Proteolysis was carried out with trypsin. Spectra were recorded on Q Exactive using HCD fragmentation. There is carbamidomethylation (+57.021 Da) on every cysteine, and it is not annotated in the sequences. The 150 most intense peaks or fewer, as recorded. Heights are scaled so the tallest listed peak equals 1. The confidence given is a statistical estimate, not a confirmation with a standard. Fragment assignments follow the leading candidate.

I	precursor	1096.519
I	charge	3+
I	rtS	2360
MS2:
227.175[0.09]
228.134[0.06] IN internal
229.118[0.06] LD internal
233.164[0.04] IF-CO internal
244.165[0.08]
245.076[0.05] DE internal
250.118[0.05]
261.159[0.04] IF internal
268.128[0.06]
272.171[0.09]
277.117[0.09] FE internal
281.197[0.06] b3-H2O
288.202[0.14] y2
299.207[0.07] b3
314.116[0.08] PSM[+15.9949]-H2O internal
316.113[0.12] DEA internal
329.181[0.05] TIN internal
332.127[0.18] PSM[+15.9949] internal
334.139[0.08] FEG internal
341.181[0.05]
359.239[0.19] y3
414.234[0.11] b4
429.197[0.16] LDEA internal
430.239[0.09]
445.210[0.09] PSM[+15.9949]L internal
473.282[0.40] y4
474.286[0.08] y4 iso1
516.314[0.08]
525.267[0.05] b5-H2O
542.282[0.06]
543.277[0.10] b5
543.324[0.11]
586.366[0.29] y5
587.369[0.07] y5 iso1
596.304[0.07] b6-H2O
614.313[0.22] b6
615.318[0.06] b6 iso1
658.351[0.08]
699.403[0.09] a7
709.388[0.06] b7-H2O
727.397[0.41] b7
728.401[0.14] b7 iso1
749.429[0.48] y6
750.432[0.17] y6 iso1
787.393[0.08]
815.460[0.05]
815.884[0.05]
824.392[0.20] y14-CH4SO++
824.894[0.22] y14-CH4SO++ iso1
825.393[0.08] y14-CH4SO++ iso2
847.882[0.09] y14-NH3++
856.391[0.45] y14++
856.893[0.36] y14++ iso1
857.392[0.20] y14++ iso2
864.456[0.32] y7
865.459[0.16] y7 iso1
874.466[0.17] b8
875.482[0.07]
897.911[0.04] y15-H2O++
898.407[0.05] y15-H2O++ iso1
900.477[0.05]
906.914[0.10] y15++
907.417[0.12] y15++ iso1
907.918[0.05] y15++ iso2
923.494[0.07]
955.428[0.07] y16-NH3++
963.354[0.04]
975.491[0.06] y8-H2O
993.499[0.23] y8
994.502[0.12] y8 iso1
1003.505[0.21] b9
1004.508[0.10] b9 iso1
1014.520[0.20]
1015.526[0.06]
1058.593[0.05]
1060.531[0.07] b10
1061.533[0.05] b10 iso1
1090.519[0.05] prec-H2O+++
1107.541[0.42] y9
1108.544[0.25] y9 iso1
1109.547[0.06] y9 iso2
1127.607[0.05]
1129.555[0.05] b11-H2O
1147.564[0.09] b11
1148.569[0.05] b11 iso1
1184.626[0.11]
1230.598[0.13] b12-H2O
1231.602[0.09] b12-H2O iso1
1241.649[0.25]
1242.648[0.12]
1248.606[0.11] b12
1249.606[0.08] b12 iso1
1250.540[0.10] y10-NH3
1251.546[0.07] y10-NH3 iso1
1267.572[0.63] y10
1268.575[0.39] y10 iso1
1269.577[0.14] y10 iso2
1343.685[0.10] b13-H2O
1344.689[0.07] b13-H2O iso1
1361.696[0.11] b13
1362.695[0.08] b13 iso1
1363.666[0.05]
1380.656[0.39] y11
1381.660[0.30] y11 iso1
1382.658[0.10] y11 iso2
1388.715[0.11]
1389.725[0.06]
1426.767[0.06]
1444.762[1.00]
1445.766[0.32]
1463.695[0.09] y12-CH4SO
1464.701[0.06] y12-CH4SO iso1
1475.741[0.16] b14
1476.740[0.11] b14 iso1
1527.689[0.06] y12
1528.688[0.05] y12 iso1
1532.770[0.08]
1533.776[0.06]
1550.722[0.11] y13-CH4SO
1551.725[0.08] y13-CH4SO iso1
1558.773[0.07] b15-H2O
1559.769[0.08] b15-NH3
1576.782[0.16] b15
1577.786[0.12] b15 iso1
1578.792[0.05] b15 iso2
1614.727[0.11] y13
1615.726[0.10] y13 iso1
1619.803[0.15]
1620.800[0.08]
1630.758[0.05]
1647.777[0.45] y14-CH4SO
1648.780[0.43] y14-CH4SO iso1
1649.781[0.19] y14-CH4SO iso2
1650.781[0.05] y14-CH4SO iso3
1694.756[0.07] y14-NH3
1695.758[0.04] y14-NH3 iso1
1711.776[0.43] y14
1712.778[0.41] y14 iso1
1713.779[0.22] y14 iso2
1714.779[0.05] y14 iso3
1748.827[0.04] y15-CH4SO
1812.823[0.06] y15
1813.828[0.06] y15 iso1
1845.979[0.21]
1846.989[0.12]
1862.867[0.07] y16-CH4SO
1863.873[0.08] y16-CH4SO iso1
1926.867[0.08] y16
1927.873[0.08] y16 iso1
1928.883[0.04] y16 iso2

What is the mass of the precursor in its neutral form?
3286.535 Da, obtained as 3 × (m/z − 1.00728).

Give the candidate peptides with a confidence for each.
* GKLDEAIFEGSTINTPSM[+15.9949]LCNEDYLNALR: 0.99

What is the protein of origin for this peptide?
phosphoserine transaminase (Cthe_0295, A3DC54, Acetivibrio thermocellus), residues 230 to 258.